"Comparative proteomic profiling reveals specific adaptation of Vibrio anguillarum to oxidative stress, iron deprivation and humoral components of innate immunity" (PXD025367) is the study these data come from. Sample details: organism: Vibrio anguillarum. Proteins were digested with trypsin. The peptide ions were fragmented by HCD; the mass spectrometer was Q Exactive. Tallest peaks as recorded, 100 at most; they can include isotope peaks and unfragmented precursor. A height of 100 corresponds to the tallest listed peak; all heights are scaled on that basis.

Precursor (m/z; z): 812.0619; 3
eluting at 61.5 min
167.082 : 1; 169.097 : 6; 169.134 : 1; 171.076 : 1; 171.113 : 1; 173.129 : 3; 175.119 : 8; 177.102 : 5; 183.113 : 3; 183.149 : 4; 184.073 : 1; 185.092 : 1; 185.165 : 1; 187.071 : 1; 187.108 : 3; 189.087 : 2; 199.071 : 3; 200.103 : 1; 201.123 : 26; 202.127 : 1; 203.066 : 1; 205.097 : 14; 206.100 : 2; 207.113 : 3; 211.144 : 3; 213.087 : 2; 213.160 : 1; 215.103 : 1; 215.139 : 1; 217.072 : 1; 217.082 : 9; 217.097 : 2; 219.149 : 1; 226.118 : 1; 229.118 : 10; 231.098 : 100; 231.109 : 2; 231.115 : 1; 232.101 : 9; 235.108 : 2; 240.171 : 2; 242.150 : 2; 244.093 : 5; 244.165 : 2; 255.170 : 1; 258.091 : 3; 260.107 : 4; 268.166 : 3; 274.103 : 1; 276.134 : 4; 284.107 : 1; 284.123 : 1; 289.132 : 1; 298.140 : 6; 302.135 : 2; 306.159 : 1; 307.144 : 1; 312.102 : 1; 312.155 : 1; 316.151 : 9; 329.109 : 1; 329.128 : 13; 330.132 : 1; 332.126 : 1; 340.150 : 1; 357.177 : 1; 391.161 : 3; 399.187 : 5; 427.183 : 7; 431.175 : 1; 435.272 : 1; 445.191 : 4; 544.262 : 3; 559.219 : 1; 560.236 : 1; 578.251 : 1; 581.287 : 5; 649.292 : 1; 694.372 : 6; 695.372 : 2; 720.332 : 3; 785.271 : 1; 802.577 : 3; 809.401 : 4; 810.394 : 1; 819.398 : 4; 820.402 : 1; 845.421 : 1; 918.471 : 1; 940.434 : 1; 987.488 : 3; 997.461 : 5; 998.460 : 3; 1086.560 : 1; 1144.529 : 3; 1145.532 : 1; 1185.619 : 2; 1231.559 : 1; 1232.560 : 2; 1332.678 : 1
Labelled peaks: 169.097 internal PA | 171.113 internal GI | 183.149 internal IP-CO | 187.071 internal DA | 189.087 internal SE-CO | 199.071 internal SE-H2O | 201.123 a2 | 202.127 a2 13C | 211.144 internal IP | 213.087 y2-H2O | 217.082 internal SE | 229.118 b2 | 231.098 y2 | 232.101 y2 13C | 242.150 internal AAV | 258.091 internal C[Carbamidomethyl]P | 260.107 internal VC[Carbamidomethyl] | 268.166 internal PGI | 284.123 y3-H2O | 298.140 b3-H2O | 302.135 y3 | 316.151 b3 | 329.128 internal C[Carbamidomethyl]PA | 330.132 internal C[Carbamidomethyl]PA 13C | 357.177 internal DAAV | 399.187 y4 | 427.183 b4-H2O | 445.191 b4 | 544.262 b5 | 559.219 y5 | 649.292 internal PDHLDA
Likeliest peptide: DISEVFPGIPDHLDAAVVC[Carbamidomethyl]PAPD
Probability: 90%
Modified residues: carbamidomethylation on C19
Precursor error: +4.8 ppm
Bond coverage: 8 of 22
Measured neutral mass: 2433.164 Da
Order taken from the database: D1-I2, F6-V18, P22-D23